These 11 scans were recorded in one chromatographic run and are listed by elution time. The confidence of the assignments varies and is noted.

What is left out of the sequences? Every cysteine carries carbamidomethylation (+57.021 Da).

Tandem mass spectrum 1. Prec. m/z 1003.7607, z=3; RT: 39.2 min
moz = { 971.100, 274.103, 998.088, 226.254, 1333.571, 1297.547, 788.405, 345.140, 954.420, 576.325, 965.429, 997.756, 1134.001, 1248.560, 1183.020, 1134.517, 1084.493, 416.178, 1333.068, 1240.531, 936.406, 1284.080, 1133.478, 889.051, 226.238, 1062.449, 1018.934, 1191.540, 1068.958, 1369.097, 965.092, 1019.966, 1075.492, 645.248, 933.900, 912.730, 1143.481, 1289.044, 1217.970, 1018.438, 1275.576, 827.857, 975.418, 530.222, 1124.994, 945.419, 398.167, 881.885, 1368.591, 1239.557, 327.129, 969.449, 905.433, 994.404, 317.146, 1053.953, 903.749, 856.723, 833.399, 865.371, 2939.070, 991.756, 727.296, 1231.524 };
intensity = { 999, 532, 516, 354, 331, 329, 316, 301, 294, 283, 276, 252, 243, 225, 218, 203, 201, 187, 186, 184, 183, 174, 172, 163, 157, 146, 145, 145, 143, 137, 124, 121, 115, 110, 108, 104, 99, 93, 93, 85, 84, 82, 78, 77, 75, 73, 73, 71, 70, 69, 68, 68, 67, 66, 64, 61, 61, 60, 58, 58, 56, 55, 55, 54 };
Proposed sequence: SDAAANDVETSGEHNRPDTSS[Phospho]PDWSKR
Confidence in the match: possible
Other candidates: SDAAANDVETSGEHNRPDT[Phospho]SSPDWSKR - unlikely; SDAAANDVETSGEHNRPDTS[Phospho]SPDWSKR - unlikely
Peak labels, taking the likeliest candidate:
- b3+, 274.103
- a4+, 317.146
- b4-H2O+, 327.129
- b4+, 345.140
- b5-H2O+, 398.167
- b5+, 416.178
- b6+, 530.222
- y4+, 576.325
- b7+, 645.248
- b8-NH3+, 727.296
- y6+, 788.405
- b16++, 827.857
- y14++, 881.885
- y24+++, 912.730
- b18++, 933.900
- y25+++, 936.406
- y17-H3PO4++, 969.449
- precursor-H3PO4+++, 971.100
- b19-H2O++, 975.418
- precursor-H2O+++, 997.756
- precursor-NH3+++, 998.088
- y17++, 1018.438
- b20-H2O++, 1018.934
- y18-H3PO4++, 1019.966
- b21-H3PO4++, 1062.449
- y18++, 1068.958
- y19-H3PO4++, 1084.493
- y19++, 1133.478
- y9+, 1143.481
- y20++, 1183.020
- y21-H3PO4++, 1191.540
- y21-H2O++, 1231.524
- y21++, 1240.531
- y22-H3PO4++, 1248.560
- y23-H3PO4++, 1284.080
- y22-NH3++, 1289.044
- y22++, 1297.547
- y23++, 1333.068
- y23++ isotope, 1333.571
- y24++, 1368.591
- b26-H3PO4++, 1369.097

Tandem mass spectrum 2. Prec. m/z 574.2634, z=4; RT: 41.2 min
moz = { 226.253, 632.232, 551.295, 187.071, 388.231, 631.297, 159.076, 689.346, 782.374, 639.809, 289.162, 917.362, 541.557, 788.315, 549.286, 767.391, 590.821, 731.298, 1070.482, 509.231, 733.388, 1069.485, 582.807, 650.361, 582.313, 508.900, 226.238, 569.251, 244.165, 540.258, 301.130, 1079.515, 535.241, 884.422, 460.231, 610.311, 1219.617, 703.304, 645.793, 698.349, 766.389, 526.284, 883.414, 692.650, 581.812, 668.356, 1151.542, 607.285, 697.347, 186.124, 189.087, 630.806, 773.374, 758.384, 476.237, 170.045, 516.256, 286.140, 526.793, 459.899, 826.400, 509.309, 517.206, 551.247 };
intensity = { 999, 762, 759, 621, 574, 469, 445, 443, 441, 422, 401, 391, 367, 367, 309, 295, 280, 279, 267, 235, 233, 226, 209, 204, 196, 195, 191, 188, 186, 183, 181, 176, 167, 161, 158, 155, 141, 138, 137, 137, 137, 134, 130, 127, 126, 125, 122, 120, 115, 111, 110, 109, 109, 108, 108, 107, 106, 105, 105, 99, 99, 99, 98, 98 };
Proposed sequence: HYSEDVGEVQASQEKPVS[Phospho]PK
Confidence in the match: confident
Modified residues: phosphorylation on S18; Mass error: -0.8 ppm
Peak labels:
- y2+, 244.165
- internal VGE, 286.140
- b2+, 301.130
- y12+++, 459.899
- y12+++ isotope, 460.231
- y5-H3PO4+, 509.309
- b4+, 517.206
- y10-H3PO4++, 526.793
- y9++, 540.258
- y11-H3PO4++, 590.821
- y5+, 607.285
- y11-H2O++, 630.806
- y11-NH3++, 631.297
- b5+, 632.232
- y11++, 639.809
- y12++, 689.346
- a6+, 703.304
- b6+, 731.298
- y14-H3PO4++, 733.388
- y14-H2O++, 773.374
- y14++, 782.374
- b7+, 788.315
- b8+, 917.362
- y19-NH3++, 1070.482
- y9+, 1079.515

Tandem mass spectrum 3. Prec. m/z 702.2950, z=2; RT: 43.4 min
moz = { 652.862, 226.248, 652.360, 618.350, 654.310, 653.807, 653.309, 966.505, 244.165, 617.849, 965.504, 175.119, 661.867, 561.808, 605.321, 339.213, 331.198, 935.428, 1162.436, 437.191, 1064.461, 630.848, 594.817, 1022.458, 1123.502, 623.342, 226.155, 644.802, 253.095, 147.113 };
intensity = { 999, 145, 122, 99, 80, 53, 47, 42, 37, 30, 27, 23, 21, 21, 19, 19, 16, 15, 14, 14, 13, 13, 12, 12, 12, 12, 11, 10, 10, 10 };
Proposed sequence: S[Phospho]ITSGDNFGNPSK
Confidence in the match: probable
Modified residues: phosphorylation on S1; Mass error: -0.8 ppm
Peak labels:
- y1+, 147.113
- a2+, 253.095
- y3+, 331.198
- precursor-H3PO4++, 653.309
- precursor-H3PO4++ isotope, 653.807
- precursor-H3PO4++ 2nd isotope, 654.310
- y9+, 935.428
- y10+, 1022.458
- y11+, 1123.502

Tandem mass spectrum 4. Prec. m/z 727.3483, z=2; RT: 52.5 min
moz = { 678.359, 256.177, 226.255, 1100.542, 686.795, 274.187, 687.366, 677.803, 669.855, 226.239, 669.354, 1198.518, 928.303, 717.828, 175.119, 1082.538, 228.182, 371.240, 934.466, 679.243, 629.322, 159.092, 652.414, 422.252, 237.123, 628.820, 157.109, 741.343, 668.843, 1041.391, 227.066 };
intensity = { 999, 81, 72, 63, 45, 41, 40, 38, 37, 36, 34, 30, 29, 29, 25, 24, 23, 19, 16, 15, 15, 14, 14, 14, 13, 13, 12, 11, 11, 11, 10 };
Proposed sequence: RVPS[Phospho]TVAMEEVR
Confidence in the match: probable
Modified residues: phosphorylation on S4; Mass error: +1.7 ppm
Peak labels:
- y1-H2O+, 157.109
- y1+, 175.119
- a2+, 228.182
- b2+, 256.177
- y2+, 274.187
- b4-H3PO4+, 422.252
- precursor-H3PO4++, 678.359
- y8+, 934.466
- b10-H3PO4+, 1082.538
- y10-H3PO4+, 1100.542
- y10+, 1198.518

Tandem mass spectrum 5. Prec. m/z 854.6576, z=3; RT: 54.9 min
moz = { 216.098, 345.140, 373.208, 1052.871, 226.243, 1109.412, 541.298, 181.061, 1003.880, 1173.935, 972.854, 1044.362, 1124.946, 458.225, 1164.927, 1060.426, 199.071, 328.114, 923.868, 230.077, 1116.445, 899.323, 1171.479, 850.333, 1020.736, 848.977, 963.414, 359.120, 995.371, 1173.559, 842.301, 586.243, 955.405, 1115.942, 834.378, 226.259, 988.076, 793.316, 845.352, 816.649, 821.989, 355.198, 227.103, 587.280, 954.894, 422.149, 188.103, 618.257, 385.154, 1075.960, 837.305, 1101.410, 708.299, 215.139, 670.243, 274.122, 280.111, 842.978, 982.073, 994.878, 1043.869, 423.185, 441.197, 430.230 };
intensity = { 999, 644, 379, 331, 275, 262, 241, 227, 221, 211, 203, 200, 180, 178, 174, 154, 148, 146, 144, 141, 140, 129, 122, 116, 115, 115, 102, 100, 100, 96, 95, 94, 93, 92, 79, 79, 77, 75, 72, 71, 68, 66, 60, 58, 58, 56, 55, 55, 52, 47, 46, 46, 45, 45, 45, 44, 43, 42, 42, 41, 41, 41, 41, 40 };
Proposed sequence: SQELCFNSEES[Phospho]PNDHS[Phospho]PAPEK
Confidence in the match: likely
Other candidates: SQELCFNS[Phospho]EESPNDHS[Phospho]PAPEK - unlikely
Peak labels, taking the likeliest candidate:
- a2+, 188.103
- b2-NH3+, 199.071
- b2+, 216.098
- internal PE, 227.103
- internal ND, 230.077
- internal LC, 274.122
- b3-NH3+, 328.114
- b3+, 345.140
- y3-H2O+, 355.198
- y3+, 373.208
- internal CFN, 422.149
- y7++, 423.185
- a4+, 430.230
- b4-NH3+, 441.197
- b4+, 458.225
- y5+, 541.298
- y10++, 586.243
- b5+, 618.257
- y6+, 708.299
- y14-H3PO4++, 793.316
- y14++, 842.301
- y7+, 845.352
- precursor-NH3+++, 848.977
- y15-H3PO4++, 850.333
- y15++, 899.323
- y16-H3PO4++, 923.868
- y16++, 972.854
- y17-H3PO4++, 1003.880
- y17-H2O++, 1043.869
- y17-NH3++, 1044.362
- y17++, 1052.871
- y18-H3PO4++, 1060.426
- y18++, 1109.412
- y19-H3PO4++, 1124.946
- y19-H2O++, 1164.927
- y10+, 1171.479
- y19++, 1173.935

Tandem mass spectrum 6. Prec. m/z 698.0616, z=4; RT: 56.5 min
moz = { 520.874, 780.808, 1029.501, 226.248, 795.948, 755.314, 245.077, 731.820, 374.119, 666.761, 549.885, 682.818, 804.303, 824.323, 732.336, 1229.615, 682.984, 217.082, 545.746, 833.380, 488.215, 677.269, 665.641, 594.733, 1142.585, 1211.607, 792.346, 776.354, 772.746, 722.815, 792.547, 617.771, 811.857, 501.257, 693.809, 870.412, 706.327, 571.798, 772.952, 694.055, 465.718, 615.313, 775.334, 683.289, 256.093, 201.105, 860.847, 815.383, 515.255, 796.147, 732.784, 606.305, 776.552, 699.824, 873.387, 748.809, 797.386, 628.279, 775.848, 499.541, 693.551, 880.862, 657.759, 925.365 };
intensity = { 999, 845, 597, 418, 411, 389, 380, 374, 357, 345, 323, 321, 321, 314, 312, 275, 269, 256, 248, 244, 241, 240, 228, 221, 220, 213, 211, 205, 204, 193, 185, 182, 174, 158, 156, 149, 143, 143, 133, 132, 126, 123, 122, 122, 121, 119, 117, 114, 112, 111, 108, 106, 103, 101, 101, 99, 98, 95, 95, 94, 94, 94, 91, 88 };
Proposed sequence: TATSFHSTPVLSPMGSPPHSHSS[Phospho]M[Oxidation]GR
Confidence in the match: unlikely
Other candidates: TATSFHSTPVLSPMGSPPHSHS[Phospho]SM[Oxidation]GR - unlikely; TATSFHSTPVLSPMGSPPHS[Phospho]HSSM[Oxidation]GR - unlikely
Peak labels, taking the likeliest candidate:
- b9++, 465.718
- b10++, 515.255
- y14+++, 520.874
- y10-H3PO4++, 545.746
- y15+++, 549.885
- b11++, 571.798
- y10++, 594.733
- b12-H2O++, 606.305
- b12++, 615.313
- y12-H3PO4++, 617.771
- y12-H2O++, 657.759
- y12++, 666.761
- y13-H3PO4++, 683.289
- precursor-H2O++++, 693.551
- precursor-NH3++++, 693.809
- precursor-NH3++++ isotope, 694.055
- y14-H3PO4++, 731.820
- b7+, 732.336
- y14-CH4SO++, 748.809
- y15-H3PO4++, 775.334
- y14++, 780.808
- y15++, 824.323
- b8+, 833.380
- y16++, 880.862
- b10+, 1029.501
- b11+, 1142.585
- b12-H2O+, 1211.607
- b12+, 1229.615

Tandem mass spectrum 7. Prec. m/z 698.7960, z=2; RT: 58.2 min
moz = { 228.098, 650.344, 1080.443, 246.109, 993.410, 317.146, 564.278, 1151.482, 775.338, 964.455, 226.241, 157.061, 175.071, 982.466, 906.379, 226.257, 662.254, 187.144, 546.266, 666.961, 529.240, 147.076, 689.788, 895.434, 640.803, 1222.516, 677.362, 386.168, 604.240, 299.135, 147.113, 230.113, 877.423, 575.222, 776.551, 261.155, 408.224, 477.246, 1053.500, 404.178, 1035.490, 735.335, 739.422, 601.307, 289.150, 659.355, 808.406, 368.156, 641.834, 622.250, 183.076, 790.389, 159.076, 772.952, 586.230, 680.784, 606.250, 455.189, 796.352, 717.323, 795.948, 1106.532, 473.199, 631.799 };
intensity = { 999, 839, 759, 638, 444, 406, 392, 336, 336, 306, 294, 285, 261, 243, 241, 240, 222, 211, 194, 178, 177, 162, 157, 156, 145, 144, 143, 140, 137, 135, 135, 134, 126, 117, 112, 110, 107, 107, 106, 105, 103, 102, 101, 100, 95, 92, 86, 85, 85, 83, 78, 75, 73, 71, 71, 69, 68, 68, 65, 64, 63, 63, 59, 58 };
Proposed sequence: SSAASSMISS[Phospho]FNK
Confidence in the match: confident
Modified residues: phosphorylation on S10; Mass error: +2.4 ppm
Peak labels:
- a2+, 147.076
- y1+, 147.113
- b2-H2O+, 157.061
- internal SA, 159.076
- b2+, 175.071
- b3-H2O+, 228.098
- internal SAA, 230.113
- b3+, 246.109
- y2+, 261.155
- a4+, 289.150
- b4-H2O+, 299.135
- b4+, 317.146
- b5-H2O+, 386.168
- b5+, 404.178
- y3+, 408.224
- b6-H2O+, 473.199
- y4-H3PO4+, 477.246
- y5-H3PO4+, 564.278
- y4+, 575.222
- b7-H2O+, 604.240
- b7+, 622.250
- y5+, 662.254
- y6-H3PO4+, 677.362
- precursor-H2O++, 689.788
- b8-H2O+, 717.323
- b8+, 735.335
- y6+, 775.338
- y7-H3PO4+, 808.406
- y8-H3PO4+, 895.434
- y7+, 906.379
- y9-H3PO4+, 982.466
- y8+, 993.410
- y10-H3PO4+, 1053.500
- y9+, 1080.443
- y10+, 1151.482
- y11+, 1222.516

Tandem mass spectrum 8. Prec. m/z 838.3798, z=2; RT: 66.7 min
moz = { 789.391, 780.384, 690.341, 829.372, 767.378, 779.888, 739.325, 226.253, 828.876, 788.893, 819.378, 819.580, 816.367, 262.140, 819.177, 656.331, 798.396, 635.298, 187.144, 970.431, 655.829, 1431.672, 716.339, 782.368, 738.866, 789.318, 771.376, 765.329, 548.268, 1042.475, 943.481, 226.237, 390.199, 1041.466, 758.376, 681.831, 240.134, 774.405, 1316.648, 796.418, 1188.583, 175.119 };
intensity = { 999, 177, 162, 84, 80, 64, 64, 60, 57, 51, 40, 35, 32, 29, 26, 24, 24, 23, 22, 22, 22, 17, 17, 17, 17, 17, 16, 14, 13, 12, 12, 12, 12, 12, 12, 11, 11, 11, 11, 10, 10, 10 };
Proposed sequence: TPS[Phospho]RLAGMFSGTQDK
Confidence in the match: confident
Modified residues: phosphorylation on S3; Mass error: +0.8 ppm
Peak labels:
- y2+, 262.140
- y3+, 390.199
- y5+, 548.268
- b5+, 635.298
- y12++, 655.829
- y12++ isotope, 656.331
- y13-H3PO4++, 690.341
- b14-H3PO4++, 716.339
- y14-H3PO4++, 738.866
- y13++, 739.325
- b14++, 765.329
- y7+, 782.368
- precursor-H3PO4++, 789.391
- b8-H3PO4+, 796.418
- precursor-H2O++, 829.372
- b9-H3PO4+, 943.481
- y9+, 970.431
- b9+, 1041.466
- b9+ isotope, 1042.475
- b12-H3PO4+, 1188.583
- b13-H3PO4+, 1316.648
- b14-H3PO4+, 1431.672

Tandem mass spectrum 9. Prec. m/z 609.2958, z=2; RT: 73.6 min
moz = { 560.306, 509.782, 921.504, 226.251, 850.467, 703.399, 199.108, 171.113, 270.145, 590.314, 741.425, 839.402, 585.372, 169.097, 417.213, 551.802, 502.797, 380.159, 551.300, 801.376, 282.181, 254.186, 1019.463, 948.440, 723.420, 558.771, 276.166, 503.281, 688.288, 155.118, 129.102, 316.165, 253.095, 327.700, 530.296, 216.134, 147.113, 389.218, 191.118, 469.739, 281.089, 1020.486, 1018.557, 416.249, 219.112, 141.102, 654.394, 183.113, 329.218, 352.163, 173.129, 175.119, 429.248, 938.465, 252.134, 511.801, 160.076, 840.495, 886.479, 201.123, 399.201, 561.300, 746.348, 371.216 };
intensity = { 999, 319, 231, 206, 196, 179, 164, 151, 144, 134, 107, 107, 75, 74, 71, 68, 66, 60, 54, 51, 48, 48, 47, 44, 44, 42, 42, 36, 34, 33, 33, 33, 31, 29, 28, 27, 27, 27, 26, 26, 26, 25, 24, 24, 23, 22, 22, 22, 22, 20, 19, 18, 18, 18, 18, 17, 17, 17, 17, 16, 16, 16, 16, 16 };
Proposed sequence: TPAFLSSSLS[Phospho]K
Confidence in the match: likely
Other candidates: TPAFLSSS[Phospho]LSK - unlikely
Peak labels, taking the likeliest candidate:
- y1-H2O+, 129.102
- internal PA-CO, 141.102
- y1+, 147.113
- internal PA, 169.097
- a2+, 171.113
- internal LS-CO, 173.129
- internal LS-H2O, 183.113
- internal AF-CO, 191.118
- b2+, 199.108
- internal LS, 201.123
- y2-H3PO4+, 216.134
- internal AF, 219.112
- b3-H2O+, 252.134
- internal LS[Phospho]-CO, 253.095
- b3+, 270.145
- internal LS[Phospho], 281.089
- internal PAF, 316.165
- y3-H3PO4+, 329.218
- a4+, 389.218
- b4-H2O+, 399.201
- y4-H3PO4+, 416.249
- b4+, 417.213
- internal PAFL, 429.248
- y5-H3PO4+, 503.281
- y10-H3PO4++, 509.782
- b5+, 530.296
- y10++, 558.771
- precursor-H3PO4++, 560.306
- y6-H3PO4+, 590.314
- y6+, 688.288
- y7-H3PO4+, 703.399
- y7+, 801.376
- y8-H3PO4+, 850.467
- y9-H3PO4+, 921.504
- y8+, 948.440
- y10-H3PO4+, 1018.557

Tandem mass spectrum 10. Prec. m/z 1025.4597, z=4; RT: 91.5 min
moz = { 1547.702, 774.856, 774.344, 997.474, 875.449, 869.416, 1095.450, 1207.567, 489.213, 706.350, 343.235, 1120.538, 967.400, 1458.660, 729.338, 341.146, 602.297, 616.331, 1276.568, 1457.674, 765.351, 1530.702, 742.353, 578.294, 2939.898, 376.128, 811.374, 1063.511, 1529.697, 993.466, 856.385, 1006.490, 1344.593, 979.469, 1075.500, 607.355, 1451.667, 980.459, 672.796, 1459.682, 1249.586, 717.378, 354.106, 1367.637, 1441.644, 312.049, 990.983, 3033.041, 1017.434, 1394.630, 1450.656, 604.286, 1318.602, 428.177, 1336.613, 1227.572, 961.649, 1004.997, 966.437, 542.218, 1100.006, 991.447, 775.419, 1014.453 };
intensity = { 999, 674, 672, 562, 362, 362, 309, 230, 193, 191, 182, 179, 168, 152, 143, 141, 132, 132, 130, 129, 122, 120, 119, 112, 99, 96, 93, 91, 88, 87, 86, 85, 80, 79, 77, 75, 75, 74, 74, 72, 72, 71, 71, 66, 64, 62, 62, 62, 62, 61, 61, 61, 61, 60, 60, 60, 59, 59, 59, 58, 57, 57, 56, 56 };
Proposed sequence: SVS[Phospho]PPQQYQPNSAGENSVLNM[Oxidation]NLPGGESGGMTGTGSEPVK
Confidence in the match: possible
Other candidates: S[Phospho]VSPPQQYQPNSAGENSVLNM[Oxidation]NLPGGESGGMTGTGSEPVK - unlikely
Peak labels, taking the likeliest candidate:
- internal PGGE, 341.146
- y3+, 343.235
- b3+, 354.106
- internal NM[Oxidation]N, 376.128
- internal PGGES, 428.177
- internal LNM[Oxidation]N, 489.213
- b6-H3PO4+, 578.294
- y13++, 604.286
- y6+, 616.331
- b7-H3PO4+, 706.350
- y7+, 717.378
- internal PPQQYQ, 742.353
- y17-H2O++, 765.351
- b8-H3PO4+, 869.416
- y9+, 875.449
- b8+, 967.400
- b9-H3PO4+, 997.474
- y10+, 1006.490
- y11+, 1063.511
- b9+, 1095.450
- y12+, 1120.538
- y13+, 1207.567
- y14-H2O+, 1318.602
- y14+, 1336.613
- y16+, 1450.656
- y16+ isotope, 1451.667
- y17-H2O+, 1529.697
- y17-H2O+ isotope, 1530.702
- y17+, 1547.702

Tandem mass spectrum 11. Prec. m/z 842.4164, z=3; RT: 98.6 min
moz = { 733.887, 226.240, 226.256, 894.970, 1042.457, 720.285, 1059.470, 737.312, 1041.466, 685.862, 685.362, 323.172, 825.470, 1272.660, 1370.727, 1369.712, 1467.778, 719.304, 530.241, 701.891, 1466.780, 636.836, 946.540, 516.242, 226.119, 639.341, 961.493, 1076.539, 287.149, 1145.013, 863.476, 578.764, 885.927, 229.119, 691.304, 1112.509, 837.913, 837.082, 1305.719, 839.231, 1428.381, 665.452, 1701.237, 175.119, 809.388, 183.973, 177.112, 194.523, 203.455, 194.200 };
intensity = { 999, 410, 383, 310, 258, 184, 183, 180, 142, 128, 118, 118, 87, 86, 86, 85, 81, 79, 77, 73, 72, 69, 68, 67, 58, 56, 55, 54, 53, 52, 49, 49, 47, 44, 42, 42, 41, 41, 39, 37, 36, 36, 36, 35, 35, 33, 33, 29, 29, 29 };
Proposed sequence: QRS[Phospho]WVPPQPPPVAM[Oxidation]AEAVEAIR
Confidence in the match: probable
Modified residues: phosphorylation on S3 and oxidation on M14; Mass error: -1.0 ppm
Peak labels:
- y1+, 175.119
- internal PQ, 226.119
- internal VE, 229.119
- internal PPQ, 323.172
- b8++, 530.241
- b9++, 578.764
- y12++, 636.836
- b5-H3PO4+, 639.341
- y13++, 685.362
- y13++ isotope, 685.862
- y14-CH4SO++, 701.891
- b5-H2O+, 719.304
- b5-NH3+, 720.285
- y14++, 733.887
- b5+, 737.312
- y17++, 894.970
- b8-H3PO4+, 961.493
- b8-H2O+, 1041.466
- b8-NH3+, 1042.457
- b8+, 1059.470
- y10+, 1076.539
- y20-NH3++, 1112.509
- y12+, 1272.660
- y13-CH4SO+, 1305.719
- y13+, 1369.712
- y13+ isotope, 1370.727
- y14+, 1466.780
- y14+ isotope, 1467.778

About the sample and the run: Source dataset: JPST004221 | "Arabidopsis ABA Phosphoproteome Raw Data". The material is from Arabidopsis thaliana. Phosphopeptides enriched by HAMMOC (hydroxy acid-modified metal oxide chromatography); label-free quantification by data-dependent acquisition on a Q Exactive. Sample conditions: strain: Col-0; genotype: wild type; material: root; treatment: abscisic acid (ABA); dose: 50 µM; time: 0 min; extract: phosphopeptide enrichment (HAMMOC). The sample was digested using trypsin. Precursors were fragmented using HCD; instrument: Q Exactive.